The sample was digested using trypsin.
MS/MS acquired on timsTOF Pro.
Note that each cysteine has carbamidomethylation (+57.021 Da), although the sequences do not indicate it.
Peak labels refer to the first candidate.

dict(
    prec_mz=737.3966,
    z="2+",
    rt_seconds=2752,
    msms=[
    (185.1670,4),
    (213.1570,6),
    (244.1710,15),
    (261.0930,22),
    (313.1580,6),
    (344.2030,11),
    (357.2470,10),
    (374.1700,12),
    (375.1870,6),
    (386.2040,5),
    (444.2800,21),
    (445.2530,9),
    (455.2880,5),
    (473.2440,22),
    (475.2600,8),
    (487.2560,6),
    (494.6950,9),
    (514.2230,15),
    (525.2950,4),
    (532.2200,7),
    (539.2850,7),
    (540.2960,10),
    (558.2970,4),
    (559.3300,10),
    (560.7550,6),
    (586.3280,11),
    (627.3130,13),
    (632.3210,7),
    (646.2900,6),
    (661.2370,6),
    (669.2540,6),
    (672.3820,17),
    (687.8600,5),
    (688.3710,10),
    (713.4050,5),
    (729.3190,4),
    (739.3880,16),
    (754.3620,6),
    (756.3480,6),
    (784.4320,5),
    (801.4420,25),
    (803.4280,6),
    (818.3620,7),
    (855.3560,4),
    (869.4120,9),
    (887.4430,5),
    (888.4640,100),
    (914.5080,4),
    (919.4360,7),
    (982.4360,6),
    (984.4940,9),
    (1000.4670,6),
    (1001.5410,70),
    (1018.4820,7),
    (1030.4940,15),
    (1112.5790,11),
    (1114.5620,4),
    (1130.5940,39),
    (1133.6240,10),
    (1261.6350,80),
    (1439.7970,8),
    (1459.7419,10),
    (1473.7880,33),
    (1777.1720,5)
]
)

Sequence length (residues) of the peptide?
Residues: 13.

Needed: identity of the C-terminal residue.
Lysine (K)

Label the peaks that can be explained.
357.2470 [y3 +IPK], 444.2800 [y4 +S], 672.3820 [y6 +DL], 801.4420 [y7 +E], 888.4640 [y8 +S], 1001.5410 [y9 +L], 1130.5940 [y10 +E], 1261.6350 [y11 +M], 687.8600 [y12^2 +L], 213.1570 [b2 +VL], 344.2030 [b3 +M], 473.2440 [b4 +E], 586.3280 [b5 +L], 1030.4940 [b9], 1112.5790 [y10-18], 185.1670 [a2], 1473.7880 [prec], 374.1700 [int LME], 487.2560 [int LMEL]

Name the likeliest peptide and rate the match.
VLMELSEDLSIPK
Match probability: 99%

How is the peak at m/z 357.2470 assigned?
The peak at m/z 357.2470 belongs to y3, i.e. the last 3 residues (IPK), charge 1+.